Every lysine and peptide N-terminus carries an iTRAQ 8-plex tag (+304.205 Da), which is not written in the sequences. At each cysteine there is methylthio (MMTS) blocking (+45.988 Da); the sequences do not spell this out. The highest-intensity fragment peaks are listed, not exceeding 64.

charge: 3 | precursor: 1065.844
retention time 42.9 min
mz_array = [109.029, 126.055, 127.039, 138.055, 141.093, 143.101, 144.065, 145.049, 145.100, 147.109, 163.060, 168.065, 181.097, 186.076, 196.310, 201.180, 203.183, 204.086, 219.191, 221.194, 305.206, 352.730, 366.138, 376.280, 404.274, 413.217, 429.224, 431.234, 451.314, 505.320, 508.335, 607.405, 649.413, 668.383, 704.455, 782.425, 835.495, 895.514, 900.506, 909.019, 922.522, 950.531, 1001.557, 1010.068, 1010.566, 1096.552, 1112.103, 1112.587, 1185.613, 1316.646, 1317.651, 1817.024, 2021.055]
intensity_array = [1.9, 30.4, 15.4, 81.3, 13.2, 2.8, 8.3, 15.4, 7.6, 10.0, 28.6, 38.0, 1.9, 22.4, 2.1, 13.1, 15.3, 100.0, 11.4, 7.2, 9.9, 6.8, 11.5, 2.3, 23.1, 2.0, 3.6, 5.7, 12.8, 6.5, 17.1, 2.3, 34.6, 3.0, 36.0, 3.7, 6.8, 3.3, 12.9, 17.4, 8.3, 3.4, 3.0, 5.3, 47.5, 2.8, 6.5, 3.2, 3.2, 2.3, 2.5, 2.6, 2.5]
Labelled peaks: 138.055 = ox HexNAc fragment, 144.065 = ox HexNAc fragment, 168.065 = ox HexNAc-2H2O, 186.076 = ox HexNAc-H2O, 204.086 = ox HexNAc, 352.730 = y4++, 366.138 = ox HexHexNAc, 376.280 = a1, 404.274 = b1, 451.314 = y1, 505.320 = b2, 508.335 = y2, 607.405 = y3, 668.383 = b3, 704.455 = y4, 782.425 = b4, 835.495 = y5, 895.514 = b5, 909.019 = Y0++, 922.522 = y6, 1010.566 = Y1++, 1096.552 = b7-NH3, 1112.103 = Y2++, 1817.024 = Y0
Top candidate: VTYN[Glycan:HexNAc2Hex6]LSMPVGK
Confidence in the match: 0.90
Runners-up: none
PTMs: an N-glycan of composition HexNAc2Hex6 on N4 | Elemental formula: C120[13C]14H223N21[15N]2O62S | Theoretical neutral mass: 3194.5135 Da | Bond coverage: 10 of 10 | Precursor neutral mass: 3194.510 Da | Residues the ladder does not order: none

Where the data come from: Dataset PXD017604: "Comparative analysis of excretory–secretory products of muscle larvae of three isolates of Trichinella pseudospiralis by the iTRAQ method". The analysed material came from Trichinella pseudospiralis. The sample: material: excretory-secretory products of muscle larvae; time: muscle larva stage; isolates mixed: USA, Australia, Russia (2 channels each). The sample was digested using trypsin. Measurements were performed with Q Exactive as the instrument.